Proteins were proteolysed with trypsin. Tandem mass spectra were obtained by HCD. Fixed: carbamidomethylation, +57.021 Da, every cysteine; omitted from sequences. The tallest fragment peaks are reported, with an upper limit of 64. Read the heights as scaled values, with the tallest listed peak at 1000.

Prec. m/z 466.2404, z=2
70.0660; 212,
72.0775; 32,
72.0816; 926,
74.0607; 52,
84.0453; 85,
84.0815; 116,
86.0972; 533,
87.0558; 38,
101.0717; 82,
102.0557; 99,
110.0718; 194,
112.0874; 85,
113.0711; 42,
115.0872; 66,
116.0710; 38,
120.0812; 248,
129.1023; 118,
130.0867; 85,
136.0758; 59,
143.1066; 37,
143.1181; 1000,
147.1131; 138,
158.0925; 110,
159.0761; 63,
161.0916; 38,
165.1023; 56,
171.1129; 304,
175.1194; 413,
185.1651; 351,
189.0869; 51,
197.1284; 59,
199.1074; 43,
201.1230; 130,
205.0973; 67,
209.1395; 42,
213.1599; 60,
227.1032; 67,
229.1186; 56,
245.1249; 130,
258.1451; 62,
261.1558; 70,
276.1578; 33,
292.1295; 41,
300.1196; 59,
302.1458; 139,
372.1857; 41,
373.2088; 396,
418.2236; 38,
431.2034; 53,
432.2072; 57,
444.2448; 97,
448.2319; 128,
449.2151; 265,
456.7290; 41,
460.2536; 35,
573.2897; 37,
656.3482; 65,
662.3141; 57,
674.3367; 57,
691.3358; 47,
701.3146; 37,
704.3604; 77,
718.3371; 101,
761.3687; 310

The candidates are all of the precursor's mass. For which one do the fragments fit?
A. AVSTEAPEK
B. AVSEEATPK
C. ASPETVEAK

Answer: A (AVSTEAPEK). Counting the matched b and y ions gives 9 for A, 5 for B and 2 for C.

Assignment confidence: 0.99
Fragment annotation: 147.1131 [y1]; 276.1578 [y2]; 373.2088 [y3]; 444.2448 [y4]; 573.2897 [y5]; 674.3367 [y6]; 761.3687 [y7]; 171.1129 [b2]; 258.1451 [b3]; 129.1023 [y1-H2O]; 130.0867 [y1-NH3]; 372.1857 [y7-H2O^2+]; 143.1181 [a2]; 161.0916 [int ST-CO]; 189.0869 [int ST]; 199.1074 [int PE-CO]; 227.1032 [int PE]; 70.0660 [immonium P]; 72.0816 [immonium V]; 74.0607 [immonium T]; 84.0453 [immonium E-H2O]; 84.0815 [immonium K-NH3]; 102.0557 [immonium E]